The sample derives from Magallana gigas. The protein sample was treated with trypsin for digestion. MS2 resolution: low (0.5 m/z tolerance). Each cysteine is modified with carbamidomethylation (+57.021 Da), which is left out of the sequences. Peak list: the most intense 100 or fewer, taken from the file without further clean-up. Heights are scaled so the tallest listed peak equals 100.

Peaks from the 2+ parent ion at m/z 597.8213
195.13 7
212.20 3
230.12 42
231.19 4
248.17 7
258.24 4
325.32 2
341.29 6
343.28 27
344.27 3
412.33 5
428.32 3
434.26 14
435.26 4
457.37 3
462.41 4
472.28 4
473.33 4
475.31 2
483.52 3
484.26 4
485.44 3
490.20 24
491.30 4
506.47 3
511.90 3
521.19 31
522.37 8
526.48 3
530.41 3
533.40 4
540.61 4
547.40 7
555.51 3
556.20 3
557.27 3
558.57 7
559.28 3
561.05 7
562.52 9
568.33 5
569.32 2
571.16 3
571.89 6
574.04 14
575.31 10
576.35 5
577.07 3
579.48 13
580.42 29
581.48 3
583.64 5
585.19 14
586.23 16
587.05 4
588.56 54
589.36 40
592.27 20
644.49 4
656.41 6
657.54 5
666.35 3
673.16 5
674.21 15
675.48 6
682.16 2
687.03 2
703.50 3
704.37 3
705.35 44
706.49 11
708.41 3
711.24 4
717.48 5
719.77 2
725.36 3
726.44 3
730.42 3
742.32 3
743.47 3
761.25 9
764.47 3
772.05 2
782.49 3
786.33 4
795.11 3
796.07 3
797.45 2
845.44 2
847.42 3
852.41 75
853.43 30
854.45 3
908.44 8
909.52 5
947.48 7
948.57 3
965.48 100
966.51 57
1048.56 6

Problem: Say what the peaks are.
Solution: 965.48 y9, 852.41 y8, 966.51 y9 iso1, 588.56 precursor-H2O²⁺, 705.35 y7, 230.12 b2, 521.19 y5, 853.43 y8 iso1, 343.28 b3, 490.20 b4, 592.27 y6, 586.23 b5-NH3, 674.21 b6, 434.26 y4, 585.19 b5-H2O, 706.49 y7 iso1, 575.31 a5 or y6-NH3, 761.25 b7, 522.37 y5 iso1, 248.17 y2, 656.41 b6-H2O, 1048.56 b10, 435.26 y4 iso1, 491.30 b4 iso1, 472.28 b4-H2O, 587.05 b5-NH3 iso1, 743.47 b7-H2O

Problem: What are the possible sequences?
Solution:
  TQLFIASGETK (0.99)

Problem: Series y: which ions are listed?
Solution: y2, y4, y5, y6, y7, y8 and y9.

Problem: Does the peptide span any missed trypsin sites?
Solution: No missed sites.

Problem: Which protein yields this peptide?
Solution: Integrin alpha first immunoglubulin-like domain-containing protein (A0A8W8MF58), residues 559 to 569 (not unique: other genes encoding it, 1).

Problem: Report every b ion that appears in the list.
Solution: b2, b3, b4, b6, b7 and b10.